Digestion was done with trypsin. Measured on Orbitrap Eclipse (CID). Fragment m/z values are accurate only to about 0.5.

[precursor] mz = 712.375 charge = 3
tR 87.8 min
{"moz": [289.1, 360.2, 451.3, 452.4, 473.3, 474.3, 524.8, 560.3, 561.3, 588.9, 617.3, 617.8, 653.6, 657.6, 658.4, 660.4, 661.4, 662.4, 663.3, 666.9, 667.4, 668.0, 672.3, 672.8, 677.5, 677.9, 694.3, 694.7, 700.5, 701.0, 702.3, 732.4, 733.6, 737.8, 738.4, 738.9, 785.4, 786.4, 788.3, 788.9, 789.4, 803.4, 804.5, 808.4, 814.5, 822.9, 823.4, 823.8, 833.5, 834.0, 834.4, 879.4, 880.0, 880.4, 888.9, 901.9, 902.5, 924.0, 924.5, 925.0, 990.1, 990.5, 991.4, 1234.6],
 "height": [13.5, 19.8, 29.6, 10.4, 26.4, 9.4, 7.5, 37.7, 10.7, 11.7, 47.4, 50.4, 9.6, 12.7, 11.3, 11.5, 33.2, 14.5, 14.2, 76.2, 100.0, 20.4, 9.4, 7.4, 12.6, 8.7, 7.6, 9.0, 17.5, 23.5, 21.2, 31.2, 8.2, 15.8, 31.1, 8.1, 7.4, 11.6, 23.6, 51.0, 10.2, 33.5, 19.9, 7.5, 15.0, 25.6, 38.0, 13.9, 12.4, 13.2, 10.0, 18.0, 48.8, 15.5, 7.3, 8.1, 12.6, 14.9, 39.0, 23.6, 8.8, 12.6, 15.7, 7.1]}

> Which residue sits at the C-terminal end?
Arginine (R).

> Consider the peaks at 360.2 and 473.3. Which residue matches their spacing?
A gap of 113.1 fits leucine or isoleucine (L/I), residue mass 113.1.

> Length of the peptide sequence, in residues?
17 residues long.

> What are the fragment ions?
m/z 289.1: y2
m/z 360.2: y3
m/z 473.3: y4
m/z 474.3: y4 iso1
m/z 560.3: y5
m/z 561.3: y5 iso1
m/z 617.3: b8^2
m/z 661.4: y6
m/z 666.9: b9^2
m/z 702.3: b10^2
m/z 732.4: y7
m/z 738.4: b11^2
m/z 785.4: y8-H2O
m/z 786.4: y8-NH3
m/z 788.3: b12^2
m/z 803.4: y8
m/z 804.5: y8 iso1
m/z 822.9: b13-H2O^2
m/z 879.4: b14-H2O^2
m/z 888.9: b14^2
m/z 902.5: y9
m/z 924.5: b15^2
m/z 990.5: b5

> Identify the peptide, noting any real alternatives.
  [TMTpro]-FVEFYGEGVAATSLANR (prob. 99%)

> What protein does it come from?
Aconitate hydratase (acnA, A0ABY3WH44), residues 280 to 296 (not unique: other genes encoding it, 1).

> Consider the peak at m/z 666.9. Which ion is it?
The peak at m/z 666.9 belongs to b9^2, i.e. the first 9 residues (FVEFYGEGV), charge 2+.

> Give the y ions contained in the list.
y2, y3, y4, y5, y6, y7, y8 and y9.

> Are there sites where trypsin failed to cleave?
The peptide contains none.